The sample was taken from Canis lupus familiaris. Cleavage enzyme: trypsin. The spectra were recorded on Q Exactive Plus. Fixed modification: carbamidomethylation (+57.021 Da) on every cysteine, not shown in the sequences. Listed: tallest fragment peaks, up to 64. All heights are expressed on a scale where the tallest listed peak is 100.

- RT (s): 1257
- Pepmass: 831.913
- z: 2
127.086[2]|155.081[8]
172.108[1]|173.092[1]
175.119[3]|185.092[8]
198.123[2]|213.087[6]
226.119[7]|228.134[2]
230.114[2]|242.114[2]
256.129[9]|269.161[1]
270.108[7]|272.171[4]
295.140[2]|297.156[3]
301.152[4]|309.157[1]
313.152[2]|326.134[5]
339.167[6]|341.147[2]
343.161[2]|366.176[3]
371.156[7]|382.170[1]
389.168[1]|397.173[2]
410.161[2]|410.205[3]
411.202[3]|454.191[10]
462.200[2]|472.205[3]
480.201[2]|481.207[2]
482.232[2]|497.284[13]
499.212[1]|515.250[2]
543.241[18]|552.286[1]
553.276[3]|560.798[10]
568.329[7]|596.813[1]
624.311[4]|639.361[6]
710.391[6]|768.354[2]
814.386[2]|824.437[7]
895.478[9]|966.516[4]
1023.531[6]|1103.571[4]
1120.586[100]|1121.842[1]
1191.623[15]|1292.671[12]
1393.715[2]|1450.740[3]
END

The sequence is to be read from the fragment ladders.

Precursor: m/z 831.913; charge: 2+; neutral mass: 1661.811 Da.

Stepping through the y ions from the C-terminus, beginning from water plus a proton (19.018):
y1 175.119: +156.101 = R
y2 272.171: +97.052 = P
y4 497.284: +225.113 = perhaps P + Q (order unknown)
y6 639.361: +142.077 = perhaps A + A
y7 710.391: +71.030 = A
y8 824.437: +114.046 = N
y9 895.478: +71.041 = A
y10 966.516: +71.038 = A
y11 1023.531: +57.015 = G
y12 1120.586: +97.055 = P
y13 1191.623: +71.037 = A
y14 1292.671: +101.048 = T
y15 1393.715: +101.044 = T
y16 1450.740: +57.025 = G
Difference between MH+ and the last y ion: 212.08 = perhaps D + P (order unknown)

Series: b; read from: N-terminus; start: a proton (1.007):
b2 213.087: +212.080 = perhaps D + P (order unknown)
b3 270.108: +57.021 = G
b4 371.156: +101.048 = T
b5 472.205: +101.049 = T
b6 543.241: +71.036 = A
b? 768.354: +225.113 = perhaps P + Q (order unknown)

Sequence with mass gaps: {212.080}GTTAPGAANA{142.077}{225.113}PR.

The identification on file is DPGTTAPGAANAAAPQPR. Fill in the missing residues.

- DP: calculated 212.080, observed 212.080
- AA: calculated 142.074, observed 142.077
- PQ: calculated 225.111, observed 225.113
Peptide mass: 1661.812 Da (calculated).

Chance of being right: 99%
Labelled peaks: 175.119 is y1 +R, 272.171 is y2 +P, 497.284 is y4 +PQ, 639.361 is y6 +AA, 710.391 is y7 +A, 824.437 is y8 +N, 895.478 is y9 +A, 966.516 is y10 +A, 1023.531 is y11 +G, 1120.586 is y12 +P, 560.798 is y12^2, 1191.623 is y13 +A, 1292.671 is y14 +T, 1393.715 is y15 +T, 1450.740 is y16 +G, 213.087 is b2 +DP, 270.108 is b3 +G, 371.156 is b4 +T, 472.205 is b5 +T, 543.241 is b6 +A, 768.354 is b9 +PGA, 1103.571 is y12-17, 552.286 is y12-17^2, 454.191 is b5-18, 185.092 is a2, 242.114 is a3, 343.161 is a4, 127.086 is int PG-28, 155.081 is int PG, 173.092 is int TA, 198.123 is int PQ-28, 226.119 is int PQ, 256.129 is int PGT, 297.156 is int APQ, 411.202 is int PGAAN, 482.232 is int PGAANA